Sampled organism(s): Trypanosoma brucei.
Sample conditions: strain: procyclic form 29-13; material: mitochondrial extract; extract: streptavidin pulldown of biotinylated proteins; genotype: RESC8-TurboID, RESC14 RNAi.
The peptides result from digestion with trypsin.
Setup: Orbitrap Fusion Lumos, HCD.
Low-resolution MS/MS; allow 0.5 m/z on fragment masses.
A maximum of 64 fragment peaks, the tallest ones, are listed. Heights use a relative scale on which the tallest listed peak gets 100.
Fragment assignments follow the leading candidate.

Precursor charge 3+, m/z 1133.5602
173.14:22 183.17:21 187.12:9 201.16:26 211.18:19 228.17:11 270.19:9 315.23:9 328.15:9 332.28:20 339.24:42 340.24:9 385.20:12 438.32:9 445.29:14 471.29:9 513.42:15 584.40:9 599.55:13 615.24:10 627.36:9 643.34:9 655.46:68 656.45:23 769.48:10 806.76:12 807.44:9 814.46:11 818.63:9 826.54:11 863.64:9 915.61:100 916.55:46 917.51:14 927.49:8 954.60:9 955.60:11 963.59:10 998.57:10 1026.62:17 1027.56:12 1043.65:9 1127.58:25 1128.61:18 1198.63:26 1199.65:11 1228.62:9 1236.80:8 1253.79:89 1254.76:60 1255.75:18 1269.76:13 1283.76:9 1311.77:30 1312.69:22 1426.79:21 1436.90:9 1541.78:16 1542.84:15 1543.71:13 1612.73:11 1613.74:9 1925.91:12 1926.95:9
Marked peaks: nothing assigned
Hits: not identified